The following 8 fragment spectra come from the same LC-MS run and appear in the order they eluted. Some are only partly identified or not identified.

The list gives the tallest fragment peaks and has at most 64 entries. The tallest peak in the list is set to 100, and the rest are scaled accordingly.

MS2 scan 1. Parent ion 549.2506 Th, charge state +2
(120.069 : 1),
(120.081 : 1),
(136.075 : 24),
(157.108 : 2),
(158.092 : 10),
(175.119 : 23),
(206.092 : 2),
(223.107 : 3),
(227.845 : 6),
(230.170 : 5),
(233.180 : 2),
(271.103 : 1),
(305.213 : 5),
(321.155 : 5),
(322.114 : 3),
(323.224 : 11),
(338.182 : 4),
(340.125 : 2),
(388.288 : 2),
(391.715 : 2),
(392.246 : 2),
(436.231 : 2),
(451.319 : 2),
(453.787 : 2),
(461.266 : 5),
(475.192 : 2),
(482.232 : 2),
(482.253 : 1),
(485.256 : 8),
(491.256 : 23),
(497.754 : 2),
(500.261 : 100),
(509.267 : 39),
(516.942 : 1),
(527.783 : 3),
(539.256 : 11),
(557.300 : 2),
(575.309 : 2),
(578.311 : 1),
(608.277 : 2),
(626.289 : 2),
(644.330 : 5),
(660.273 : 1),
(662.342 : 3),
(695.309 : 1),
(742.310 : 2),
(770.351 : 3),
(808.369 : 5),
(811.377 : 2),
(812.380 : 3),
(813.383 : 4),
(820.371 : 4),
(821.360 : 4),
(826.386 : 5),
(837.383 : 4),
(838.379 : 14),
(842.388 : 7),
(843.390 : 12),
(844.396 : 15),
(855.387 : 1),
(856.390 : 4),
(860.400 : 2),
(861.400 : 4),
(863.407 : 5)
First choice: [+304.2071]-SS[+79.9663]GGSYR
Chance of being right: 85%
Competing matches: [+304.2071]-S[+79.9663]SGGSYR (prob. 15%)
Localization is not certain.
Identified fragments for the leading candidate: y1 (175.119); y2 (338.182); y4 (482.232); y5 (539.256); b1 (392.246); y1-H2O (157.108); y1-NH3 (158.092); y2-NH3 (321.155); y6-H3PO4 (608.277); b2-H3PO4 (461.266); b4-H3PO4 (575.309); b5-H3PO4 (662.342); b5-H2O (742.310); precursor-H3PO4++ (500.261); imm. Y (136.075); intact tag (305.213)

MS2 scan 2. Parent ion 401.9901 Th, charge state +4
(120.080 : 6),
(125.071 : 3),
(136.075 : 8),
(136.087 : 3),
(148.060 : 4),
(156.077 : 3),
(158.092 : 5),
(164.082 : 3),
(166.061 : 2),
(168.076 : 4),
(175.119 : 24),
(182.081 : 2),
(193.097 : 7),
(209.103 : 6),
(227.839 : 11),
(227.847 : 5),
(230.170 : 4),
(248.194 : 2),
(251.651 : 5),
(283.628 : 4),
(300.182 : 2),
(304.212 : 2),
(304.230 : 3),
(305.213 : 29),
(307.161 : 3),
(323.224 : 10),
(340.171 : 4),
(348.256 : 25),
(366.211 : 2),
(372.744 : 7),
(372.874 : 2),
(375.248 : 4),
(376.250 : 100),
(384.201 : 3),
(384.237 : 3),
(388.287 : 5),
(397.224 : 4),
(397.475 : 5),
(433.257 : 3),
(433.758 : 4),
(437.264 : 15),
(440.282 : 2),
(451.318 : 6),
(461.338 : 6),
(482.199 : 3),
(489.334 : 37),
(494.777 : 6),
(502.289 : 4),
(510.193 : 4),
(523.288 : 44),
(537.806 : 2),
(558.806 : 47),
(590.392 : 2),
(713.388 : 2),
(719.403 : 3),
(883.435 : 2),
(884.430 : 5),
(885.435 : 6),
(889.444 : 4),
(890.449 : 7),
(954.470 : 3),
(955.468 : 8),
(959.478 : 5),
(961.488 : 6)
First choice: [+304.2071]-AIAGDEHK[+304.2071]R
Chance of being right: 99%
Identified fragments: y1 (175.119); y2++ (304.212); y3++ (372.744); y4++ (437.264); y5++ (494.777); y6++ (523.288); y7++ (558.806); y7+++ (372.874); b1 (376.250); b2 (489.334); y1-NH3 (158.092); y2-NH3 (590.392); a1 (348.256); a2 (461.338); intact tag (305.213)

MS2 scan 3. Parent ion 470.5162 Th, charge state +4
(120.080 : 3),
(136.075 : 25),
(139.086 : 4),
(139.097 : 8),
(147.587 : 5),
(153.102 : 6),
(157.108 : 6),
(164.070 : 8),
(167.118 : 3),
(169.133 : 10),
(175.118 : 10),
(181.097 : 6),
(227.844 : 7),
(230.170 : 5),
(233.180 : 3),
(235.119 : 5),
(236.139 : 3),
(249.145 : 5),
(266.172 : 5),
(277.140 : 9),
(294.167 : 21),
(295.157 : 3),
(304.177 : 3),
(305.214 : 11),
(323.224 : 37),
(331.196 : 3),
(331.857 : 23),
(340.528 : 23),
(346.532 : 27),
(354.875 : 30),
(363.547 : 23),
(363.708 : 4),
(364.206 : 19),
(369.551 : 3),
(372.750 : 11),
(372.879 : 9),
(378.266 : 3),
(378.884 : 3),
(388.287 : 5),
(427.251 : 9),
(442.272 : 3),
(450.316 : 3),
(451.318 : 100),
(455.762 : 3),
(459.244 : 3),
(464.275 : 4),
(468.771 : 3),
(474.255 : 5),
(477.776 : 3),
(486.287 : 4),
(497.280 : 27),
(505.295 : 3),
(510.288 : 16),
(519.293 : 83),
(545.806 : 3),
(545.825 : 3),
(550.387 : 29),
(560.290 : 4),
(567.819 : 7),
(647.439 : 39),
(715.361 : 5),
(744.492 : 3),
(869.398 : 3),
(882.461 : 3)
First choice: [+304.2071]-RHPTGTT[+79.9663]PPVK[+304.2071]
Chance of being right: 80%
Competing matches: [+304.2071]-RHPTGT[+79.9663]TPPVK[+304.2071] (prob. 15%)
Localization is not certain.
Identified fragments for the leading candidate: y1 (451.318); y2 (550.387); y3 (647.439); y4 (744.492); y4++ (372.750); b5++ (427.251); b6++ (477.776); b6-H2O++ (468.771); b7-H3PO4++ (519.293); b8-H3PO4++ (567.819); intact tag (305.214)

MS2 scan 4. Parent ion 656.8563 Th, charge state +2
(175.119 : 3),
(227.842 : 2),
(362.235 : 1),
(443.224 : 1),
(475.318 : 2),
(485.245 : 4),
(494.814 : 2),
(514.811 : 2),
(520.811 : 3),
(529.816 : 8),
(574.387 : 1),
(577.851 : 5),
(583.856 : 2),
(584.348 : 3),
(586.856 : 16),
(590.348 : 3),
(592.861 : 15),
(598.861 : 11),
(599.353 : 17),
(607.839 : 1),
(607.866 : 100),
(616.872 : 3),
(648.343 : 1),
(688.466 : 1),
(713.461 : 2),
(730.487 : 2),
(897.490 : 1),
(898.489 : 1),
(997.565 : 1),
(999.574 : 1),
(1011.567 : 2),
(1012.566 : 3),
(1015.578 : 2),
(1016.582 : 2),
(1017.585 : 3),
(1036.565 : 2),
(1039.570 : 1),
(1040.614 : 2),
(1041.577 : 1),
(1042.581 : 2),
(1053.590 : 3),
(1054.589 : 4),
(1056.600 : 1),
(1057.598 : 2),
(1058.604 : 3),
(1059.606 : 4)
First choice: [+304.2071]-GLVRPGSS[+79.9663]R
Chance of being right: 60%
Competing matches: [+304.2071]-GLVRPGS[+79.9663]SR (prob. 40%)
Localization is not certain.
Identified fragments for the leading candidate: y1 (175.119); b1 (362.235); b2 (475.318); b3 (574.387); b4 (730.487); y5-H3PO4 (485.245); b4-NH3 (713.461); b8-H3PO4 (1040.614); b8-H3PO4++ (520.811); precursor-H3PO4++ (607.866); precursor-NH3++ (648.343)

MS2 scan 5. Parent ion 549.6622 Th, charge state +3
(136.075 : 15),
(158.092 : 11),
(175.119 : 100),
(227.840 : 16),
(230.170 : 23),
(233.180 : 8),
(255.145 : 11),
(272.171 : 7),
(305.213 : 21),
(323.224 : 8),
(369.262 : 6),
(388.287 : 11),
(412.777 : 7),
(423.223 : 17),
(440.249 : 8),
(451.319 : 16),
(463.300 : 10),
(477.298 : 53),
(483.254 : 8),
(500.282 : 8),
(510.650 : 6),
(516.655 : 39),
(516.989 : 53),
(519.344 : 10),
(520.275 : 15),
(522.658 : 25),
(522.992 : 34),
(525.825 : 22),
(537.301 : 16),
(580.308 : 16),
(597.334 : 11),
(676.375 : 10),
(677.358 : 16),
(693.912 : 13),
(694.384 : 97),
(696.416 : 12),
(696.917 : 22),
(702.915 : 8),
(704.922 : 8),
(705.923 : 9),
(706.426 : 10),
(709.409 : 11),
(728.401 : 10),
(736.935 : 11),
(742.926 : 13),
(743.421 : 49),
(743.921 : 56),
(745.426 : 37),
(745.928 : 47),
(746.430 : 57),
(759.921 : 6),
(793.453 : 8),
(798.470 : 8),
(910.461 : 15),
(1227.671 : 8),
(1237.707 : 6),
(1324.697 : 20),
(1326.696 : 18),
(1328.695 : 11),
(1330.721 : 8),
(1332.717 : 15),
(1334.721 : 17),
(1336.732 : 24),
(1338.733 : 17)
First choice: [+304.2071]-K[+304.2071]SEPPPLDR
Chance of being right: 99%
Identified fragments: y1 (175.119); y4 (500.282); y5 (597.334); y6 (694.384); y8 (910.461); b1++ (369.262); b2++ (412.777); b3++ (477.298); b4++ (525.825); b8++ (736.935); y1-NH3 (158.092); y4-NH3 (483.254); y5-NH3 (580.308); y6-H2O (676.375); y6-NH3 (677.358); PPLD internal (423.223); PPPLD internal (520.275); intact tag (305.213)

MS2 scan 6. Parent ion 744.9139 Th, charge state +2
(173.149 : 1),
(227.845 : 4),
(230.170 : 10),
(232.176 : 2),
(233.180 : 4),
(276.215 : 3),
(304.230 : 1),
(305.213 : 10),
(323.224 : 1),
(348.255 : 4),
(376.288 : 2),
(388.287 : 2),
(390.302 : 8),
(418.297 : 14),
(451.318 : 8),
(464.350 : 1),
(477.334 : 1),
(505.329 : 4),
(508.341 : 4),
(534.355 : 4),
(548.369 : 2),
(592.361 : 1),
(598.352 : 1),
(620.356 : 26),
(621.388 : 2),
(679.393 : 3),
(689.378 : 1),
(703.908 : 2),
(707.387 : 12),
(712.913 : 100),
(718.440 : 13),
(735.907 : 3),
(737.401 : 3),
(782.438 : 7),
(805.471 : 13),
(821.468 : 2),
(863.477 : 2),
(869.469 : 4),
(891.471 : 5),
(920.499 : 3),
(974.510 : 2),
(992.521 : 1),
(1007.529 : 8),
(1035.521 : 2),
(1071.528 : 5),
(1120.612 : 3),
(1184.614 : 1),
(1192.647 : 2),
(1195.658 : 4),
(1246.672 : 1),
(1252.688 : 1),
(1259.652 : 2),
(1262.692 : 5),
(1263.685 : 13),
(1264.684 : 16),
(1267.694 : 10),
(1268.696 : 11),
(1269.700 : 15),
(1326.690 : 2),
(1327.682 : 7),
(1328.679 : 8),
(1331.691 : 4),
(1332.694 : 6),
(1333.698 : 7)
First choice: [+304.2071]-LSDSPSM[+15.9949]K[+304.2071]
Chance of being right: 99%
Identified fragments: y1 (451.318); y2 (598.352); y4 (782.438); y5 (869.469); y7 (1071.528); b1 (418.297); b2 (505.329); b3 (620.356); b4 (707.387); b6 (891.471); y2-CH4SO (534.355); y3-CH4SO (621.388); y4-CH4SO (718.440); y5-CH4SO (805.471); y6-CH4SO (920.499); y7-CH4SO (1007.529); b4-H2O (689.378); b7-CH4SO (974.510); a1 (390.302); a2 (477.334); a3 (592.361); a4 (679.393); a6 (863.477); precursor-CH4SO++ (712.913); precursor-H2O++ (735.907); intact tag (305.213)

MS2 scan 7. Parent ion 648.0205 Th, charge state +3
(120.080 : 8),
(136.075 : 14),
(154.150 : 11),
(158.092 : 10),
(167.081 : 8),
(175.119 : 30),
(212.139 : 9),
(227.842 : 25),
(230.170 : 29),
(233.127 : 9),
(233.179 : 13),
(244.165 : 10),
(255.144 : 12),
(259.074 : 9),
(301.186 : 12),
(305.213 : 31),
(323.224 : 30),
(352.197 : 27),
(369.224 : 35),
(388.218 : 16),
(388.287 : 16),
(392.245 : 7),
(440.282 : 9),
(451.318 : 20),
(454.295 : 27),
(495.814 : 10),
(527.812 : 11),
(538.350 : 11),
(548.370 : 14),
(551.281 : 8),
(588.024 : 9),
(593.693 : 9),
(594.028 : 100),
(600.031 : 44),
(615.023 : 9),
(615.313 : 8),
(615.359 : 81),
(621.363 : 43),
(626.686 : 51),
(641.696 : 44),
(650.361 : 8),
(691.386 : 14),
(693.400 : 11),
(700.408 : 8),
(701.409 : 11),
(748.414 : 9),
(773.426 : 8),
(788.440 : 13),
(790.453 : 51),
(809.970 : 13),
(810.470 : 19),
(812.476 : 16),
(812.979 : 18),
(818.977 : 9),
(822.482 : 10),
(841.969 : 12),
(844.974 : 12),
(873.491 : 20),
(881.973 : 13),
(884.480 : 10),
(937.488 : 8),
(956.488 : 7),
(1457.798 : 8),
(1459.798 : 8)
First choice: [+304.2071]-SK[+304.2071]T[+79.9663]M[+15.9949]PPQVPPR
Chance of being right: 90%
Competing matches: [+304.2071]-S[+79.9663]K[+304.2071]TM[+15.9949]PPQVPPR (prob. 5%)
Localization is not certain.
Identified fragments for the leading candidate: y1 (175.119); y3 (369.224); y6 (693.400); y7 (790.453); y8 (937.488); b1 (392.245); b10++ (884.480); y1-NH3 (158.092); y2-NH3 (255.144); y3-NH3 (352.197); y7-NH3 (773.426); y8-CH4SO (873.491); b3-H3PO4++ (454.295); b4-H3PO4++ (527.812); precursor-H3PO4+++ (615.359); precursor-CH4SO+++ (626.686); intact tag (305.213)

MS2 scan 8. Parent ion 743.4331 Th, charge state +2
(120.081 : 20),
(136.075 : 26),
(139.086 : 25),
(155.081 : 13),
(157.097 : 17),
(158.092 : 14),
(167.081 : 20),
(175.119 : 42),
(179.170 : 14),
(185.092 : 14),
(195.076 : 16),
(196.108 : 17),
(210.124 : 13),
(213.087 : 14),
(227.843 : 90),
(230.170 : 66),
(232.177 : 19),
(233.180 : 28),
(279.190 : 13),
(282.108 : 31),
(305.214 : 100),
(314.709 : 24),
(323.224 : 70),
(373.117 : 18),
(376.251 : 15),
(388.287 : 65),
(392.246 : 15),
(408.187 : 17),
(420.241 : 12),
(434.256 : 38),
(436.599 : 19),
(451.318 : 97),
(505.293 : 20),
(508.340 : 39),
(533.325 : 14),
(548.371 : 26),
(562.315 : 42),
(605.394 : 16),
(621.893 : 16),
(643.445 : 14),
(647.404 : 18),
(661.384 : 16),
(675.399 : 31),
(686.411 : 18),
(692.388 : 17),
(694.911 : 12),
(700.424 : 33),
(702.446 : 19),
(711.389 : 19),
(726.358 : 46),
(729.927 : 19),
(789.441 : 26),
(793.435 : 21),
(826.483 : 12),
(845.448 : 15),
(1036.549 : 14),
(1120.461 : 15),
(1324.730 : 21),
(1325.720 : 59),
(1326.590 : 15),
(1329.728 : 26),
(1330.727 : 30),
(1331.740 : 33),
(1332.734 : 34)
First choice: [+304.2071]-EVQTC[+57.0215]LK[+304.2071]
Chance of being right: 85%
Identified fragments: y1 (451.318); b1 (434.256); b2 (533.325); b3 (661.384); intact tag (305.214)

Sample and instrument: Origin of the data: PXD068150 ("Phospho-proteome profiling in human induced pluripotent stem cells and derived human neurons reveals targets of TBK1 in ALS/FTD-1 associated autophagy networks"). Species sampled: Homo sapiens. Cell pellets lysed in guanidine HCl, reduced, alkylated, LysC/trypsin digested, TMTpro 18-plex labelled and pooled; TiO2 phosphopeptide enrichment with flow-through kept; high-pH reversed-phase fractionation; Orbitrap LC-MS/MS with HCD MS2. Conditions of this sample: method: TMTpro 18-plex, Orbitrap HCD MS2. Digestion of the proteins employed trypsin. The fragments were produced by HCD.